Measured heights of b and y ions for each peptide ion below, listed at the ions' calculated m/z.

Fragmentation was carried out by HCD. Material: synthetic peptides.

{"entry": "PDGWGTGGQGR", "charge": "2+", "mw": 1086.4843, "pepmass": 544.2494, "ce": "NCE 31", "data": {"175.119": [0.050, "y1"], "213.087": [0.290, "b2"], "232.140": [0.030, "y2"], "270.108": [0.320, "b3"], "417.220": [0.060, "y4"], "456.188": [0.090, "b4"], "474.242": [0.240, "y5"], "513.209": [0.040, "b5"], "575.290": [0.190, "y6"], "632.311": [1.000, "y7"], "818.390": [0.180, "y8"], "875.412": [0.610, "y9"], "990.439": [0.550, "y10"]}}

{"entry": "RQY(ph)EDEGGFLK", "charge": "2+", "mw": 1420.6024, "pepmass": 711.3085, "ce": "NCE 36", "data": {"147.113": [0.590, "y1"], "260.197": [0.400, "y2"], "261.158": [0.010, "y5^2"], "285.167": [0.040, "b2"], "386.637": [0.030, "b5^2"], "407.265": [0.090, "y3"], "451.158": [0.050, "b6^2"], "464.287": [0.040, "y4"], "479.669": [0.060, "b7^2"], "508.179": [0.050, "b8^2"], "521.308": [0.110, "y5"], "528.197": [0.050, "b3"], "650.351": [0.110, "y6"], "657.239": [0.160, "b4"], "765.378": [0.030, "y7"], "772.266": [0.630, "b5"], "901.309": [0.190, "b6"], "958.330": [0.120, "b7"], "1015.352": [1.000, "b8"], "1162.420": [0.600, "b9"], "1275.504": [0.120, "b10"]}}

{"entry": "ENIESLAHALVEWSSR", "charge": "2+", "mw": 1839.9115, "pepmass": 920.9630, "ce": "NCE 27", "data": {"175.119": [0.333, "y1"], "244.093": [0.333, "b2"], "357.177": [0.167, "b3"], "535.262": [0.333, "y4"], "542.780": [0.167, "y9^2"], "664.305": [0.333, "y5"], "678.357": [0.333, "y12^2"], "742.878": [0.333, "y13^2"], "757.373": [0.167, "b7"], "763.373": [0.167, "y6"], "799.420": [0.167, "y14^2"], "876.457": [0.333, "y7"], "894.432": [0.333, "b8"], "947.495": [0.667, "y8"], "965.469": [0.167, "b9"], "1084.553": [1.000, "y9"], "1155.591": [0.667, "y10"], "1268.675": [0.167, "y11"], "1355.707": [0.333, "y12"]}}

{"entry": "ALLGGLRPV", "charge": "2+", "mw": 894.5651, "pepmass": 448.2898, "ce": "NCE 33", "data": {"185.128": [0.260, "b2"], "215.139": [0.080, "y2"], "356.229": [0.020, "y7^2"], "371.240": [0.020, "y3"], "484.324": [0.030, "y4"], "541.346": [0.170, "y5"], "598.367": [1.000, "y6"], "681.441": [0.010, "b7"], "711.451": [0.670, "y7"]}}

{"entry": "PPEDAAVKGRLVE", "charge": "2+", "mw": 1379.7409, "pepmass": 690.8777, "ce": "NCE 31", "data": {"148.060": [0.070, "y1"], "195.113": [0.030, "b2"], "324.155": [0.060, "b3"], "439.182": [0.180, "b4"], "471.790": [0.020, "y9^2"], "510.219": [0.050, "b5"], "511.275": [0.070, "b10^2"], "529.304": [0.050, "y10^2"], "567.817": [0.060, "b11^2"], "573.336": [0.120, "y5"], "581.257": [0.050, "b6"], "593.825": [0.080, "y11^2"], "617.351": [0.340, "b12^2"], "642.351": [1.000, "y12^2"], "680.325": [0.080, "b7"], "701.430": [0.150, "y6"], "800.499": [0.100, "y7"], "808.420": [0.050, "b8"], "871.536": [0.090, "y8"], "942.573": [0.170, "y9"], "1057.600": [0.080, "y10"], "1186.643": [0.090, "y11"], "1283.695": [0.130, "y12"]}}

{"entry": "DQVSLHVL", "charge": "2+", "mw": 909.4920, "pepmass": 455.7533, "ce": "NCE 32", "data": {"132.102": [0.050, "y1"], "231.170": [0.070, "y2"], "244.093": [1.000, "b2"], "284.676": [0.030, "y5^2"], "343.161": [0.050, "b3"], "368.229": [0.470, "y3"], "481.313": [0.090, "y4"], "568.345": [0.400, "y5"], "667.414": [0.310, "y6"], "680.336": [0.020, "b6"]}}

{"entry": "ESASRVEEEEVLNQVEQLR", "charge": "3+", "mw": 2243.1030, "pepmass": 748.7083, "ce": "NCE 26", "data": {"175.119": [0.170, "y1"], "217.082": [0.010, "b2"], "288.203": [0.170, "y2"], "416.262": [0.240, "y3"], "443.741": [0.150, "y7^2"], "500.283": [0.150, "y8^2"], "509.228": [0.100, "b9^2"], "545.304": [0.800, "y4"], "549.817": [0.020, "y9^2"], "573.749": [0.800, "b10^2"], "623.283": [0.530, "b11^2"], "630.321": [0.070, "b6"], "644.373": [0.790, "y5"], "679.825": [0.110, "b12^2"], "736.847": [0.090, "b13^2"], "759.363": [0.100, "b7"], "772.431": [0.360, "y6"], "800.876": [0.420, "b14^2"], "850.410": [0.060, "b15^2"], "886.474": [1.000, "y7"], "888.406": [0.110, "b8"], "979.003": [0.030, "y16^2"], "1014.521": [0.090, "y17^2"], "1017.448": [0.150, "b9"], "1035.503": [0.030, "b18^2"], "1098.627": [0.030, "y9"], "1146.491": [0.500, "b10"], "1245.559": [0.510, "b11"], "1358.643": [0.210, "b12"], "1472.686": [0.030, "b13"]}}

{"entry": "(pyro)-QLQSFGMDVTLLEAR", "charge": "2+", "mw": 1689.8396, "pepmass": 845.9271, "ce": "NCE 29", "data": {"175.119": [0.060, "y1"], "225.123": [0.060, "b2"], "246.156": [0.140, "y2"], "353.182": [0.370, "b3"], "375.199": [0.230, "y3"], "440.214": [0.200, "b4"], "488.283": [0.160, "y4"], "587.282": [0.070, "b5"], "601.367": [0.090, "y5"], "644.304": [0.250, "b6"], "702.414": [0.270, "y6"], "801.483": [0.160, "y7"], "916.510": [0.310, "y8"], "1047.550": [0.150, "y9"], "1104.572": [1.000, "y10"], "1251.640": [0.200, "y11"], "1338.672": [0.180, "y12"]}}

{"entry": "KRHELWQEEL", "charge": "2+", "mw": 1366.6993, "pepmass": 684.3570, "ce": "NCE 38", "data": {"132.102": [0.450, "y1"], "261.145": [0.100, "y2"], "285.203": [0.360, "b2"], "332.698": [0.280, "b5^2"], "422.262": [0.170, "b3"], "425.738": [0.530, "b6^2"], "489.767": [0.660, "b7^2"], "551.305": [1.000, "b4"], "554.288": [0.380, "b8^2"], "664.389": [0.970, "b5"], "850.468": [0.890, "b6"], "978.527": [0.420, "b7"], "1107.569": [0.380, "b8"]}}